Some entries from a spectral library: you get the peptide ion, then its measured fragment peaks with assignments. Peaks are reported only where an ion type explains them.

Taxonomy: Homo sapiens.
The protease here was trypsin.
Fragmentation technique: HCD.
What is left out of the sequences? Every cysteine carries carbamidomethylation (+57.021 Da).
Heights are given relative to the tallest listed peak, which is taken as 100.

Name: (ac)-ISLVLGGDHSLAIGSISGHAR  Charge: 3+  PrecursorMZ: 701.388
128.107 100 a1
175.120 13 y1
201.125 9 internal SL
215.139 37 a2
225.123 83 b2-H2O
243.133 69 b2
338.207 89 b3-H2O
356.218 44 b3
455.285 24 b4
527.266 31 y5
640.353 12 y6
653.357 16 y13^2
727.384 20 y7
767.890 54 y16^2
784.406 76 y8
824.431 90 y17^2
873.966 52 y18^2
897.491 32 y9
930.508 39 y19^2
974.028 30 y20^2
1081.619 19 y11
Assignment confidence: 99%

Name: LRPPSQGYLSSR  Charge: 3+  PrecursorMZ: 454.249
112.087 13 imm R-NH3
136.075 95 imm Y
158.092 14 y1-NH3
175.119 71 y1
201.123 45 internal LS
253.165 69 b2-NH3
270.192 45 b2
349.182 76 y3
367.245 22 b3
436.185 16 internal SQGY
462.266 100 y4
533.318 25 b5-H2O
546.280 18 y10^2
551.330 24 b5
625.328 28 y5
682.351 90 y6
708.415 18 a7
736.408 49 b7
793.382 20 y7-NH3
899.471 14 b8
Assignment confidence: 99%